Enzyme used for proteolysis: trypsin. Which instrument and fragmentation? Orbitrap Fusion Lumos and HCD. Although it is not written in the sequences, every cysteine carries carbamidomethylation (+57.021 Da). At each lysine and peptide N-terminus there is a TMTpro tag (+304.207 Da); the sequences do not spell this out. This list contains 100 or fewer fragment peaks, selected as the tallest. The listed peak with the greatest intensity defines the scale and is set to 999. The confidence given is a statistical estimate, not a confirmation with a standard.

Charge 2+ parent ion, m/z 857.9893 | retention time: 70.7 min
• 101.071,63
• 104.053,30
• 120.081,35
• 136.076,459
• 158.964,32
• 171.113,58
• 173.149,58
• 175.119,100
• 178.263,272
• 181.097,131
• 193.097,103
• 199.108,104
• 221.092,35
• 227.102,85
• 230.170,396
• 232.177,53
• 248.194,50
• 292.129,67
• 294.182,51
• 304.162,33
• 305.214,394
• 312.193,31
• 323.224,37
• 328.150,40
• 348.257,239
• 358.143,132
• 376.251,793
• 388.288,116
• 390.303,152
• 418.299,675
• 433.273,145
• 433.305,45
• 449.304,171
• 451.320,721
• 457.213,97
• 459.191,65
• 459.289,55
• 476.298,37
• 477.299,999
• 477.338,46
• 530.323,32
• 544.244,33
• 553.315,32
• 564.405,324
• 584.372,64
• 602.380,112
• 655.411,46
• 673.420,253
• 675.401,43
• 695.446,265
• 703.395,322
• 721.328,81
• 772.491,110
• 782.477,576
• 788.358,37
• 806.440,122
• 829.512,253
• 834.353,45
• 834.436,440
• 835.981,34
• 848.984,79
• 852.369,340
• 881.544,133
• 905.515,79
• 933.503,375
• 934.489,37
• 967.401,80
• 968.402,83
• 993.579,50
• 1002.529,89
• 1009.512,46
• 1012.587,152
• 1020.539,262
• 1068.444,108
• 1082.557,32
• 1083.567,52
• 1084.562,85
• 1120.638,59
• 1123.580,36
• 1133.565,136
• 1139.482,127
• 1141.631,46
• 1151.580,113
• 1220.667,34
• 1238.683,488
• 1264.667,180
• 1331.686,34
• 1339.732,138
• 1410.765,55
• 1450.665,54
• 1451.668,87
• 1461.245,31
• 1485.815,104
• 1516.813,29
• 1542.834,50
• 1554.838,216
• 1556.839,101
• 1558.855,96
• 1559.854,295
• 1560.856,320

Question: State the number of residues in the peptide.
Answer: It has 10 residues.

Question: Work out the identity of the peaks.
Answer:
mz,ion
451.320,y1 +K
564.405,y2 +L
695.446,y3 +M
782.477,y4 +S
881.544,y5 +V
1012.587,y6 +M
1141.631,y7 +E
1238.683,y8 +P
1339.732,y9 +T
376.251,b1 +A
477.299,b2 +T
703.395,b4 +PE
834.436,b5 +M
933.503,b6 +V
1020.539,b7 +S
1151.580,b8 +M
1264.667,b9 +L
1220.667,y8-H2O
459.289,b2-H2O
1002.529,b7-H2O
1133.565,b8-H2O
348.257,a1
449.304,a2
675.401,a4
806.440,a5
905.515,a6
1123.580,a8
848.984,precursor-H2O++
171.113,int TP-CO
181.097,int TP-H2O
199.108,int TP
227.102,int PE
328.150,int TPE
358.143,int PEM
457.213,int PEMV
459.191,int TPEM
544.244,int PEMVS
104.053,immonium M
305.214,cleaved tag

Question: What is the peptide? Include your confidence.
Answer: ATPEMVSMLK 0.99

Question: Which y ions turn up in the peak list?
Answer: y1, y2, y3, y4, y5, y6, y7, y8 and y9.